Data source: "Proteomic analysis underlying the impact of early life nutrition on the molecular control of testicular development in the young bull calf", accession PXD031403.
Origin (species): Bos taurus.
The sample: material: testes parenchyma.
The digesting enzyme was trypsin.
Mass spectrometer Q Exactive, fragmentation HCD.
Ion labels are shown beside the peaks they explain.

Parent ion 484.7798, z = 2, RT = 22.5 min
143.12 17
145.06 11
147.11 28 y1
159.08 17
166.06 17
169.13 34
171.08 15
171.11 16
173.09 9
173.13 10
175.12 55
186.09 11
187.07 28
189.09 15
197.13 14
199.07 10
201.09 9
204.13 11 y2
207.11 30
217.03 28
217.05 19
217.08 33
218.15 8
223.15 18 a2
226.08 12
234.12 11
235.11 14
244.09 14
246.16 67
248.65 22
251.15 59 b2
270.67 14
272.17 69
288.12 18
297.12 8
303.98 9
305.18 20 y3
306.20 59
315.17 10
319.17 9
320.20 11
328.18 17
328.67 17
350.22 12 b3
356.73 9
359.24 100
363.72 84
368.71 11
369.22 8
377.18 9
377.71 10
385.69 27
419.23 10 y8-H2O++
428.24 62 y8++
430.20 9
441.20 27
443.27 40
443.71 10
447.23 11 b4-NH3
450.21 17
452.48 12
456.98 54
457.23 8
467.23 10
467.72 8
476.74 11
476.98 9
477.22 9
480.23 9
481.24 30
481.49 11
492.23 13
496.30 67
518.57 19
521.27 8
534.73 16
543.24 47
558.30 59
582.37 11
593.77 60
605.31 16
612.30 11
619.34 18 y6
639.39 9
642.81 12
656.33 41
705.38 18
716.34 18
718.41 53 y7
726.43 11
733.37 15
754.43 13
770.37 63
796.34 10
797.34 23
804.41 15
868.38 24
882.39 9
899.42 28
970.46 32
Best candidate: LHVNTVTGK
Chance of being right: 0.90
Modified residues: none
Molecular formula: C42H73N13O13
Precursor error: -0.0 ppm
Explained intensity: 13%
Measured neutral mass: 967.545 Da
Likely co-fragmented peptide: DGTRKPVTDAENC(cam)HLAR, charge 4, m/z 485.74; its peaks: y1 175.12, y2 246.16, y3 359.24, b4 430.20, y4 496.30, b5 558.30, y5 656.33, y6 770.37, y8 970.46